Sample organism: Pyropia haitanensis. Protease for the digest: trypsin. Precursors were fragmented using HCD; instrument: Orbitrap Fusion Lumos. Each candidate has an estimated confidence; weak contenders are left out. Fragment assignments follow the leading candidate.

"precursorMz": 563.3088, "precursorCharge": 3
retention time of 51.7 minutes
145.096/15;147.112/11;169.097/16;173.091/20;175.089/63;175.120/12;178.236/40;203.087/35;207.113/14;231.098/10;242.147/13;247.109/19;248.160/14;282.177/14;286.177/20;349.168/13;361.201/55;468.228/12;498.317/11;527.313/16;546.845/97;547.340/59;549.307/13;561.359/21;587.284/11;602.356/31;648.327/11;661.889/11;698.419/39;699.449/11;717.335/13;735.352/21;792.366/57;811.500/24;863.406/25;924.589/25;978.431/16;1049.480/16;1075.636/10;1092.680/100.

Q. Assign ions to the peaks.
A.
147.112  y1
248.160  y2
561.359  y5
698.419  y6
811.500  y7
924.589  y8
498.317  y9²⁺
1092.680  y10
546.845  y10²⁺
661.889  y12²⁺
203.087  b2
1075.636  y10-NH3
602.356  y11-H2O²⁺
175.089  a2
169.097  int(PA)
231.098  int(TE)

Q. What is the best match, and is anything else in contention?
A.
  MAYTEPALLHSLLTK (0.99)
Likely co-fragmented peptide: TALVAALADAGSTADWR (3+, m/z 563.63): b2 173.091, y1 175.120, b3 286.177, y2 361.201, y7 792.366, y8 863.406, y9 978.431